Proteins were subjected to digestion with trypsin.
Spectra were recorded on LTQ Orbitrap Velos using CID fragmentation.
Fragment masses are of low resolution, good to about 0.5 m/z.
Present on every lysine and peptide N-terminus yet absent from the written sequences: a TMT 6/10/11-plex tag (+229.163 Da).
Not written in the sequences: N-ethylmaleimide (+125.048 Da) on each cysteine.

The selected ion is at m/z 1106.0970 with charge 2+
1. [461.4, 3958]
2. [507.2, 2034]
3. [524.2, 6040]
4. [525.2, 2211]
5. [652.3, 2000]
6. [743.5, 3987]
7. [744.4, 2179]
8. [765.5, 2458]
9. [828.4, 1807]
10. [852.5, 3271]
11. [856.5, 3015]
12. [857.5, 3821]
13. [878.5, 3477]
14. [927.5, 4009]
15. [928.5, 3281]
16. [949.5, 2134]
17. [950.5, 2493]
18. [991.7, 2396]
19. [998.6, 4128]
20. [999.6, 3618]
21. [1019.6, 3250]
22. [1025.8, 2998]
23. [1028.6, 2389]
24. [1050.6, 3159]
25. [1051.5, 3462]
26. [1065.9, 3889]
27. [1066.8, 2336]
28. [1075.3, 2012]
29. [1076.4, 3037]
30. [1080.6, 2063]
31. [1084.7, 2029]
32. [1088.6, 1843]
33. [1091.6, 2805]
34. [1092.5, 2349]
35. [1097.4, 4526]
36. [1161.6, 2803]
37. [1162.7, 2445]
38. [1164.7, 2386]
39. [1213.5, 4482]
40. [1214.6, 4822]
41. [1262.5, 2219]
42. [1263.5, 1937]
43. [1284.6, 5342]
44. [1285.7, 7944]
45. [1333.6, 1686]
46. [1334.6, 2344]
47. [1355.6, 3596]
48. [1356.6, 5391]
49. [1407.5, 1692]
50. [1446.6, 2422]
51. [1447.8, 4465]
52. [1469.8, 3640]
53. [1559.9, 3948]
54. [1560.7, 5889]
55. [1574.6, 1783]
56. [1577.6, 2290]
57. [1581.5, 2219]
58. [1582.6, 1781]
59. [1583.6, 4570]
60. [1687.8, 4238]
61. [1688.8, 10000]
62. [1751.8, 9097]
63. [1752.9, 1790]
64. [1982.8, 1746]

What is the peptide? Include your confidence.
SGSPANLAAYTALLQPHDR
Posterior probability: 99%
Lower-ranked matches: none close

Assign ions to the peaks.
524.2: y4, 1284.6: y11, 1097.4: parent-H2O 2+, 1213.5: y10, 1687.8: b15, 998.6: b9, 927.5: b8, 743.5: b6, 461.4: b3, 1559.9: b14, 1355.6: y12, 878.5: y7, 1050.6: y9, 856.5: b7, 1161.6: b10, 765.5: y6, 1162.7: b10 M+1, 1446.6: b13, 1262.5: b11, 525.2: y4 M+1, 744.4: b6 M+1, 949.5: y8, 507.2: y4-NH3, 652.3: y5, 1263.5: b11 M+1, 828.4: a7, 1333.6: b12

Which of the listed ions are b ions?
b3, b6, b7, b8, b9, b10, b11, b12, b13, b14 and b15.

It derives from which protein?
Serine hydroxymethyltransferase, mitochondrial (Shmt2, Q9CZN7), residues 142 to 160.

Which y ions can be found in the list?
y4, y5, y6, y7, y8, y9, y10, y11 and y12.